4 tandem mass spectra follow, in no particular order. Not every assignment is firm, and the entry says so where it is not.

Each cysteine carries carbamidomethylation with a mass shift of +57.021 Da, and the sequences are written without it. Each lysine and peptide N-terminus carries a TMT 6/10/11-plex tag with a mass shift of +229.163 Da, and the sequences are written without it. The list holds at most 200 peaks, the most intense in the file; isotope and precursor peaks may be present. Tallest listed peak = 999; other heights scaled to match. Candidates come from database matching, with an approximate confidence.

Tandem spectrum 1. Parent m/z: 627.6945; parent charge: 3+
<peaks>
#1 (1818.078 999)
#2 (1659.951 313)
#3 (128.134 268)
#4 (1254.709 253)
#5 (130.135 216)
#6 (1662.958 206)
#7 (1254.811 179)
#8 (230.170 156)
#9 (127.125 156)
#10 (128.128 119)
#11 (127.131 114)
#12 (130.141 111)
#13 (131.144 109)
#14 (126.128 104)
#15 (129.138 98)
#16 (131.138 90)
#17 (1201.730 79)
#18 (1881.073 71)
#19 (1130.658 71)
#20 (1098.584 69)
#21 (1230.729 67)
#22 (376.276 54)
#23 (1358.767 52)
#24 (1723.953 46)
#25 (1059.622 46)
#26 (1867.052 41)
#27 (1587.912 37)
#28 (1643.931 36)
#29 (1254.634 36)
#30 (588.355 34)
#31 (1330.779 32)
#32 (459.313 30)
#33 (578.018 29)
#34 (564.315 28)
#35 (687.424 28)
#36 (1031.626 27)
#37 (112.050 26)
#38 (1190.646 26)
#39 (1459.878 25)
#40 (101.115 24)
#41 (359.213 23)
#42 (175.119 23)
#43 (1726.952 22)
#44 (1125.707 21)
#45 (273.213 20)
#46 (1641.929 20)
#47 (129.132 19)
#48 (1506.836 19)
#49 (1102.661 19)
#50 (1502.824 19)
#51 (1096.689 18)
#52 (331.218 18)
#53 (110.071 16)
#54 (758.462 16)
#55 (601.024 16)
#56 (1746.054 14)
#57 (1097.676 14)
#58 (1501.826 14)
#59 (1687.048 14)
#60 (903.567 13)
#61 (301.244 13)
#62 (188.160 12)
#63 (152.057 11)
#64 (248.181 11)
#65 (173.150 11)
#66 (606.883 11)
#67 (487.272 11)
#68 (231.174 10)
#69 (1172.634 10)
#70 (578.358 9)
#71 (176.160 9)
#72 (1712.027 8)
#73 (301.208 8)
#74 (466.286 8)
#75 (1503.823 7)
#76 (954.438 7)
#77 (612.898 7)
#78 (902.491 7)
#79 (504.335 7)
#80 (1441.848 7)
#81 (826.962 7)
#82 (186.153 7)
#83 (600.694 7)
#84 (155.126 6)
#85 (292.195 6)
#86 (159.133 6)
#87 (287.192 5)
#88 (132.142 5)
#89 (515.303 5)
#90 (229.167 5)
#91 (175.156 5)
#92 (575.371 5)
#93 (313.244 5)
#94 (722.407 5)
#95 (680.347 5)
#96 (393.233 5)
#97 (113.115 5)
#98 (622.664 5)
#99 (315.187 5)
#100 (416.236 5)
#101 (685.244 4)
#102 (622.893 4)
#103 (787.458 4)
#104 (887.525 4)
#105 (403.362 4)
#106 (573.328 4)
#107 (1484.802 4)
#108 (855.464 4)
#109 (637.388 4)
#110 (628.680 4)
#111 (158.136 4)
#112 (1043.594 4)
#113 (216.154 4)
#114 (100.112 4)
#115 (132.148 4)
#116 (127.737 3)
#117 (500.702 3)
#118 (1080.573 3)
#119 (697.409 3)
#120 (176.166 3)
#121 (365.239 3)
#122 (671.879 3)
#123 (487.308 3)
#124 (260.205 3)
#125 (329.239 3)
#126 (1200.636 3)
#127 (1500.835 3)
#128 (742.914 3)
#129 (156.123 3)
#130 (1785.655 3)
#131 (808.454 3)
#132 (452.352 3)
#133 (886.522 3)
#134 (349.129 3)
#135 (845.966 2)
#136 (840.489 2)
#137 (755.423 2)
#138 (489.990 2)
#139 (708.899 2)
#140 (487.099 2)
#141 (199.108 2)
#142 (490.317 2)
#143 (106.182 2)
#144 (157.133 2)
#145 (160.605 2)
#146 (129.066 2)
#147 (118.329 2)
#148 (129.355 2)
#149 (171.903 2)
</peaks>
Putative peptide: EQSKQAVEM[Oxidation]K (high, 90%)
PTMs: oxidation on M9 | Precursor error: -1.5 ppm
Fragment matches:
reporter 126.13
reporter 127.13
reporter 127.13
reporter 128.13
reporter 128.13
reporter 129.13
reporter 129.14
reporter 130.14
reporter 130.14
reporter 131.14
reporter 131.14
reporter isotope 132.14
reporter isotope 132.15
intact tag 230.17
intact tag isotope 231.17
a1 331.22
b1 359.21
y1 376.28
y2-CH4SO 459.31
b4²⁺ 466.29
b2 487.27
y3-CH4SO 588.36
y4-CH4SO 687.42
y5-CH4SO 758.46
y6-CH4SO 886.52
a5 1031.63
b5 1059.62
a6 1102.66
b6 1130.66
a8 1330.78
b8 1358.77
parent 1881.07

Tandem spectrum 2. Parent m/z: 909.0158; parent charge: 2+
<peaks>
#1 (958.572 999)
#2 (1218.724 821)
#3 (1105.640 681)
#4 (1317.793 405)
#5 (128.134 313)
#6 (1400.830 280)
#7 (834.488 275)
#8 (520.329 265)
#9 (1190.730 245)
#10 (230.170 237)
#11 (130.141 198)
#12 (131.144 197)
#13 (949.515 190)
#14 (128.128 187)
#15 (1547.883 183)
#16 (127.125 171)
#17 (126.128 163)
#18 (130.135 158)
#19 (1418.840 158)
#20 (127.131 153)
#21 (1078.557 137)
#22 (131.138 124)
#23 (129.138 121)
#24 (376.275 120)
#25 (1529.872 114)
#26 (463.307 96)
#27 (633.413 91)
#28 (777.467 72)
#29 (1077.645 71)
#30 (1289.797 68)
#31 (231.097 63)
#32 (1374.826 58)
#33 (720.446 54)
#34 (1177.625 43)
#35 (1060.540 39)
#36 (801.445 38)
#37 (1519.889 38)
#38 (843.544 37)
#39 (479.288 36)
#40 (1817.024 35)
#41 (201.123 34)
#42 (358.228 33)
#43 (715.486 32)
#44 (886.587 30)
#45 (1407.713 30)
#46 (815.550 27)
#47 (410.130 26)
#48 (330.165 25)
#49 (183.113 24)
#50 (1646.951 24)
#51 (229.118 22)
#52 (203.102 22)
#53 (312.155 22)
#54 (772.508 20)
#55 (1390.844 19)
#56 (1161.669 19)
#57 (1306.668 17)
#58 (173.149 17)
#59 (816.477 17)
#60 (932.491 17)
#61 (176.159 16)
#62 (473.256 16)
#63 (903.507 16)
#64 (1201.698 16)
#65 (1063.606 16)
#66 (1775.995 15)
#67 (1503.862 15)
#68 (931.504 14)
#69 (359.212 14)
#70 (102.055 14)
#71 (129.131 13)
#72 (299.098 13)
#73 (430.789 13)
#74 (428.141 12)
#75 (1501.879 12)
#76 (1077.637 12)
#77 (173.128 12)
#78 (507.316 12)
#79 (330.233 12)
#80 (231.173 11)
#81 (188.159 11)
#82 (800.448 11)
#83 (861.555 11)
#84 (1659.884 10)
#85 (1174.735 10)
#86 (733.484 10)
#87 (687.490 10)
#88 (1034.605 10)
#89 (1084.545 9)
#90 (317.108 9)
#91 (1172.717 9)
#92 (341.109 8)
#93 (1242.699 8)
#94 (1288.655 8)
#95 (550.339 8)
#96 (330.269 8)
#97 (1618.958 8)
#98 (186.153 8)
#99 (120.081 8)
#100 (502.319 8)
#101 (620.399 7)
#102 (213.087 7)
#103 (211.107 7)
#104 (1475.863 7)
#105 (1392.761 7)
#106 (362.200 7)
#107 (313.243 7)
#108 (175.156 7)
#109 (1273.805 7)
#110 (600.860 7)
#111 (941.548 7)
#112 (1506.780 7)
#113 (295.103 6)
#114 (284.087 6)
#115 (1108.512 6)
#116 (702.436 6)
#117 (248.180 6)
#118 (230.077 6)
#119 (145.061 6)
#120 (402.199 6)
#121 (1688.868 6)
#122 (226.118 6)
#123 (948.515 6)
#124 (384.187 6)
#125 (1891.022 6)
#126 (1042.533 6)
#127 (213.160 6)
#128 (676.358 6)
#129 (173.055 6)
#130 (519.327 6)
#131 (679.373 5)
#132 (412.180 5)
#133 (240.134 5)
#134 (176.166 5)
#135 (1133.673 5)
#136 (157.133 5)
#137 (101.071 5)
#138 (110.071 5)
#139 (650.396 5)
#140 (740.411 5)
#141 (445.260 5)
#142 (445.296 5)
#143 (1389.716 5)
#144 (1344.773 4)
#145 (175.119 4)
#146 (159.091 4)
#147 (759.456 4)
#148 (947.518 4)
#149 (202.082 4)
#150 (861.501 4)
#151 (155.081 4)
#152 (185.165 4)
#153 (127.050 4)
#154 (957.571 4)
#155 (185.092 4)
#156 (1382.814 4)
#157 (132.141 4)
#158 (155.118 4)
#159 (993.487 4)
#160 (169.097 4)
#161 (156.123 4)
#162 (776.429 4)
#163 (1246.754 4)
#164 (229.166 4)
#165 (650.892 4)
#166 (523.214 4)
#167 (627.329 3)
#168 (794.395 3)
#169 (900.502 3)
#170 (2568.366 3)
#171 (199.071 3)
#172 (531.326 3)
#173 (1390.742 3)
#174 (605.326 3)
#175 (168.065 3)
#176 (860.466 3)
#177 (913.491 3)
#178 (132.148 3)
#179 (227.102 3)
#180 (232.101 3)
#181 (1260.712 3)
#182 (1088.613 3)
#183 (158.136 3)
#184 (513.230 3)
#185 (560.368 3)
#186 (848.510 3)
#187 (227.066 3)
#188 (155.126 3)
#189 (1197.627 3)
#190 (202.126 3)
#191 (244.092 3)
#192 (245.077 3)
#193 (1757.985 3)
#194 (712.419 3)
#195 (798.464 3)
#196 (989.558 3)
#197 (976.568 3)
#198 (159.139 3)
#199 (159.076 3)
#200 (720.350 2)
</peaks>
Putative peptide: ENPGLTQDIIMK (moderate, 70%)
Fragment matches:
immonium Q 101.07
immonium E 102.06
reporter 126.13
reporter 127.13
reporter 127.13
reporter 128.13
reporter 128.13
reporter 129.13
reporter 129.14
reporter 130.14
reporter 130.14
reporter 131.14
reporter 131.14
reporter isotope 132.14
reporter isotope 132.15
intact tag 230.17
intact tag isotope 231.17
b1 359.21
y1 376.28
a2 445.26
b2 473.26
y2 507.32
y3 620.40
b4 627.33
a5 712.42
y4 733.48
b5 740.41
y5 848.51
parent-NH3²⁺ 900.50
y6 976.57
b8 1084.55
b9 1197.63
y10 1344.77
parent 1817.02

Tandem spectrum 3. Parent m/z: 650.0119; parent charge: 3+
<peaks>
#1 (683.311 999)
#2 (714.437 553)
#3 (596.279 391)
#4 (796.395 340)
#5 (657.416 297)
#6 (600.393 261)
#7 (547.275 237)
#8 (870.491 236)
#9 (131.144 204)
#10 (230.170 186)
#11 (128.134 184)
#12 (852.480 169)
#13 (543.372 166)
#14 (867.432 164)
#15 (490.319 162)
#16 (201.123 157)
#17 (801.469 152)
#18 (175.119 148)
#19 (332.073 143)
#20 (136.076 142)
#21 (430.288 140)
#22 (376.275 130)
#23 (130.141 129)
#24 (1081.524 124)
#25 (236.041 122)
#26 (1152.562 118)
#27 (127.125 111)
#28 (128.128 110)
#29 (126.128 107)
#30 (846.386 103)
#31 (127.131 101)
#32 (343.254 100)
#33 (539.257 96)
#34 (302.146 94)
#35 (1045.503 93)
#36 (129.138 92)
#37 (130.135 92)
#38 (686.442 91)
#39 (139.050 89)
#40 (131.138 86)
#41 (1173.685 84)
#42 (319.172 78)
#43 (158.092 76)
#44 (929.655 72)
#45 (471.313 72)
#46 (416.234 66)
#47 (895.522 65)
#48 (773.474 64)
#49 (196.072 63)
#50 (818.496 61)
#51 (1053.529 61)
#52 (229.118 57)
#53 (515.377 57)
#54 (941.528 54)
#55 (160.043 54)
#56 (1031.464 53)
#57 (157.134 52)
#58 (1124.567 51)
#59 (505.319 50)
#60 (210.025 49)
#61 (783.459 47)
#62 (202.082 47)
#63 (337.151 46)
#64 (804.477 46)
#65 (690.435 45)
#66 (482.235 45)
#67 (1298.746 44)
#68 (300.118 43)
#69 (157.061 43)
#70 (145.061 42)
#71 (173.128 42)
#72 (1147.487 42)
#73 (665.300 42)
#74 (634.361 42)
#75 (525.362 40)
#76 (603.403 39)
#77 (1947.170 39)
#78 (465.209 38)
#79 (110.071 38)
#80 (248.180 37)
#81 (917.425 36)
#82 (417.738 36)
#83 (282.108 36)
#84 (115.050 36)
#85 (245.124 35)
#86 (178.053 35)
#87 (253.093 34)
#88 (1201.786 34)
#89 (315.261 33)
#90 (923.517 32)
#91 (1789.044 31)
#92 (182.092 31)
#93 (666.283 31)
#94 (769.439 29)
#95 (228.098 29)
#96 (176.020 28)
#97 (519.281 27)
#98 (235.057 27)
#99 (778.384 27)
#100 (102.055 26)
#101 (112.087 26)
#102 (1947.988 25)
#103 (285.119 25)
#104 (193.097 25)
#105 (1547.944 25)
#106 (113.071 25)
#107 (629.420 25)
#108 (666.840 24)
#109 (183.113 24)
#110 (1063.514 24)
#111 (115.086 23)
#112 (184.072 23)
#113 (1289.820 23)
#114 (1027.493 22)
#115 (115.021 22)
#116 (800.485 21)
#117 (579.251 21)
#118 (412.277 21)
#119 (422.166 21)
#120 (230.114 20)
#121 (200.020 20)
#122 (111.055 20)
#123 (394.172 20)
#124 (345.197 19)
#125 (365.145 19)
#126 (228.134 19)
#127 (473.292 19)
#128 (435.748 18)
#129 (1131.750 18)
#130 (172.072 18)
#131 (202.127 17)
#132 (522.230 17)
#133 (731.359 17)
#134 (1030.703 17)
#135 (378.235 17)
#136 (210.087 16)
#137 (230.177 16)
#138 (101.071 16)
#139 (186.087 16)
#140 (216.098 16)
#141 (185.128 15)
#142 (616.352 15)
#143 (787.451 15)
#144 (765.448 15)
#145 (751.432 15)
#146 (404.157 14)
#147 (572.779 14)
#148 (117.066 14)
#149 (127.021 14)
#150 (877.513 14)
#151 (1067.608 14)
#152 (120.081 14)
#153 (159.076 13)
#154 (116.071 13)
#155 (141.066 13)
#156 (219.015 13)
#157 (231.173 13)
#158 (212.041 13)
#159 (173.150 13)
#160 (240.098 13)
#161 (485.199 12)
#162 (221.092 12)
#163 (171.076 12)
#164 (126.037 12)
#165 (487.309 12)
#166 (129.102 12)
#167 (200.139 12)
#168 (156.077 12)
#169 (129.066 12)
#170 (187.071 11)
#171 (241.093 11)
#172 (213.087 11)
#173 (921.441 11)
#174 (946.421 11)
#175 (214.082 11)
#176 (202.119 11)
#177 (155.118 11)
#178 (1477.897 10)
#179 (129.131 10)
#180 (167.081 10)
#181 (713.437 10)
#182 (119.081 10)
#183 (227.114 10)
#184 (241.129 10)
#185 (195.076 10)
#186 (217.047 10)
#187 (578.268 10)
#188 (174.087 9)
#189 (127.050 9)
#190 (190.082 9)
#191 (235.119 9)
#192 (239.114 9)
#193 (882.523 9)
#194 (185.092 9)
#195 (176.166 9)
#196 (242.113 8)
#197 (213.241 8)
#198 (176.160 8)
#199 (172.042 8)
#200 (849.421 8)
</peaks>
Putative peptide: DAMPSDANLNSINK (high, 90%)
PTMs: only the fixed ones | Precursor error: +0.1 ppm
Fragment matches:
reporter 126.13
reporter 127.13
reporter 127.13
reporter 128.13
reporter 128.13
reporter 129.13
reporter 129.14
reporter 130.14
reporter 130.14
reporter 131.14
reporter 131.14
intact tag 230.17
intact tag isotope 231.17
b1 345.20
y1 376.28
b2 416.23
y2-NH3 473.29
y2 490.32
a3 519.28
b3 547.28
y3 603.40
y4 690.44
b5 731.36
y5-NH3 787.45
y5 804.48
b6 846.39
b7 917.43
b8 1031.46

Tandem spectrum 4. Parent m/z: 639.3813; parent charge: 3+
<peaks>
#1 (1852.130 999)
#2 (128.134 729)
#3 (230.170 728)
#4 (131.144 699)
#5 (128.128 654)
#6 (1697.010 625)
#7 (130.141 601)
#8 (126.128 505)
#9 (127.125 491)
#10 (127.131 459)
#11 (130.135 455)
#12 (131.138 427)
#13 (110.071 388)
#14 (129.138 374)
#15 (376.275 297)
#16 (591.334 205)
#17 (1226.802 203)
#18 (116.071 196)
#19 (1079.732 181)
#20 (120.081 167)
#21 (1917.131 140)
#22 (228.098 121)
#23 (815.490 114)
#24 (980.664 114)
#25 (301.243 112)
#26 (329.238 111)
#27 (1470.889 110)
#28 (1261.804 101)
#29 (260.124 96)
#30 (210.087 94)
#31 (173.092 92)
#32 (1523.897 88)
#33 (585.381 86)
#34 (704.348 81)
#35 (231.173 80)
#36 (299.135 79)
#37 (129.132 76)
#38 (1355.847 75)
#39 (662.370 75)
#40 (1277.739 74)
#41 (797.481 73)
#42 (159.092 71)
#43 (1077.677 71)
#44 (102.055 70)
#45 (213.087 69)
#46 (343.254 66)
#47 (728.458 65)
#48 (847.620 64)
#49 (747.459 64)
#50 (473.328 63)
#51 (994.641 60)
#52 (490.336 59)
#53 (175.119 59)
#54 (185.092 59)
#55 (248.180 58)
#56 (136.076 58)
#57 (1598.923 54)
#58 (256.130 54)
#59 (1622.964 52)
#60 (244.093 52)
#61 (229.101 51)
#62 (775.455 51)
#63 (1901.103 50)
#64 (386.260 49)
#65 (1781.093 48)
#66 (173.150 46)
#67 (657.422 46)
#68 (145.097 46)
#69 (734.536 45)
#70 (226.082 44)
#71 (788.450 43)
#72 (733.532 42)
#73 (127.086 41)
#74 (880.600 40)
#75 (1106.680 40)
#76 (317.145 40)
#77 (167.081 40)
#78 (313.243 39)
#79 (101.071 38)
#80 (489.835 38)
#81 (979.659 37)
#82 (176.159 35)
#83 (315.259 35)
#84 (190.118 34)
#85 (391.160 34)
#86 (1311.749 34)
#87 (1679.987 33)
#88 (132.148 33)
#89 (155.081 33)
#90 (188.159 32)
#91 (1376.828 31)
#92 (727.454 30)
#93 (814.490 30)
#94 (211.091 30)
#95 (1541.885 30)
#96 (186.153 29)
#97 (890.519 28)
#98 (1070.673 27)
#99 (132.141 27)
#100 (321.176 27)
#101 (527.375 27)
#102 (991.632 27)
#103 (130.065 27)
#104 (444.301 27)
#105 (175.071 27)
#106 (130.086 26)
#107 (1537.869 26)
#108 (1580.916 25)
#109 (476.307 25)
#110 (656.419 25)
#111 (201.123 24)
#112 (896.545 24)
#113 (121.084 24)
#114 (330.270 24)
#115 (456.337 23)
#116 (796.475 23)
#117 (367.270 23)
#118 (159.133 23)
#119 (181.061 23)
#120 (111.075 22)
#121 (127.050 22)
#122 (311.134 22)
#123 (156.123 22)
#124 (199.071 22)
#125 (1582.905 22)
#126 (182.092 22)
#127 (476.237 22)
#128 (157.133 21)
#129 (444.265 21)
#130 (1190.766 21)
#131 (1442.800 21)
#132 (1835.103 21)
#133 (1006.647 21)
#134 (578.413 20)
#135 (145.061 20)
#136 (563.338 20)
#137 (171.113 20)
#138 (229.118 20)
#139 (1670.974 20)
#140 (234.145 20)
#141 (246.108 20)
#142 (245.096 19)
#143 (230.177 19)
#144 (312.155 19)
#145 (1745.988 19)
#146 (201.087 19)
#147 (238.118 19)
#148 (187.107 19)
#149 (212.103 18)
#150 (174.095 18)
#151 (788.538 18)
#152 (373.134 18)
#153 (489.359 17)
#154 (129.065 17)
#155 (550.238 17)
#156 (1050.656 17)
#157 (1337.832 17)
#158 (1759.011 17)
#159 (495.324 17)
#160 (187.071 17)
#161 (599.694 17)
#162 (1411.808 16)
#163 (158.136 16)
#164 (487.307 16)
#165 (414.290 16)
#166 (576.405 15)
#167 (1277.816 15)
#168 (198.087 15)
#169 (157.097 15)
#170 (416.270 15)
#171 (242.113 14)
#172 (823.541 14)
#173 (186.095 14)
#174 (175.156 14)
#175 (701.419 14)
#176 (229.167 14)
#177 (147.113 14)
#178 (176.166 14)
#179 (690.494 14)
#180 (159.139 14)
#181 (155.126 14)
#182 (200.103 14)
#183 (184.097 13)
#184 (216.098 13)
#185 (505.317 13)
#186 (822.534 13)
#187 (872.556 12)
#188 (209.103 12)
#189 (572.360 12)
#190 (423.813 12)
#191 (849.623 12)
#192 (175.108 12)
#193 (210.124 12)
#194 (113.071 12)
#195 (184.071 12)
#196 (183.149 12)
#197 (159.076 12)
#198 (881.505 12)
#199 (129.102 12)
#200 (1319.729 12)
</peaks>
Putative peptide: VFDAIM[Oxidation]NFKK (high, 90%)
PTMs: oxidation on M6 | Precursor error: +0.6 ppm
Fragment matches:
immonium F 120.08
immonium F isotope 121.08
reporter 126.13
reporter 127.13
reporter 127.13
reporter 128.13
reporter 128.13
reporter 129.13
reporter 129.14
reporter 130.14
reporter 130.14
reporter 131.14
reporter 131.14
reporter isotope 132.14
reporter isotope 132.15
intact tag 230.17
intact tag isotope 231.17
a1 301.24
b1 329.24
y2²⁺ 367.27
y1 376.28
b2 476.31
a3 563.34
b3 591.33
b4 662.37
y2 733.53
a5 747.46
b5 775.46
y3 880.60
y4 994.64
y5-CH4SO 1077.68
y6-CH4SO 1190.77
y7-CH4SO 1261.80
y8-CH4SO 1376.83
y9-CH4SO 1523.90

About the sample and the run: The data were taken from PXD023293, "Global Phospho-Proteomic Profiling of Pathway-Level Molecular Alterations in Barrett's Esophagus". The biological material was derived from Homo sapiens. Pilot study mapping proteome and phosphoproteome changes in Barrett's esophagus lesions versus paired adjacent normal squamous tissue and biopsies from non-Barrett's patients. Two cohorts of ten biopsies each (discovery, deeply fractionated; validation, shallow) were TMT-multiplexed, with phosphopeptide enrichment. Cleaved with trypsin. The measurements were made on Q Exactive HF-X. Fragment peaks have been charge-reduced to 1+ wherever their charge could be determined.